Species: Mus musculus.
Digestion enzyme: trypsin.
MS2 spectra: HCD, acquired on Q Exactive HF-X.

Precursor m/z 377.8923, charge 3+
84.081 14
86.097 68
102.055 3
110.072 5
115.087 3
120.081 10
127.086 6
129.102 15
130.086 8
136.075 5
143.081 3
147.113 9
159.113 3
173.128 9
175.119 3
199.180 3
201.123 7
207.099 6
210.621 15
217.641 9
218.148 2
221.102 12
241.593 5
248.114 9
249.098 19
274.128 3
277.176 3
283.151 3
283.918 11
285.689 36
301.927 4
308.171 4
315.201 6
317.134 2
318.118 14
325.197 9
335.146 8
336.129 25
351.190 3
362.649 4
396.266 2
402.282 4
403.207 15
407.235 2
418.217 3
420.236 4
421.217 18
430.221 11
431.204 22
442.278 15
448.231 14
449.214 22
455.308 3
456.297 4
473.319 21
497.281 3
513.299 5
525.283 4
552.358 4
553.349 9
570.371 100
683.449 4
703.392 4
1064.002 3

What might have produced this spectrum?
[-17.0265]-QHSILPARVK (99%)

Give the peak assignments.
mz,ion
84.081,immonium K-NH3
86.097,immonium L/I
110.072,immonium H
129.102,y1-H2O+
130.086,y1-NH3+
147.113,y1+
173.128,SI-CO internal
201.123,SI internal
221.102,a2+
249.098,b2+
277.176,y5-NH3++
285.689,y5++
318.118,b3-H2O+
325.197,PAR internal
336.129,b3+
402.282,y3+
421.217,a4+
431.204,b4-H2O+
449.214,b4+
455.308,y4-H2O+
456.297,y4-NH3+
473.319,y4+
553.349,y5-NH3+
570.371,y5+
683.449,y6+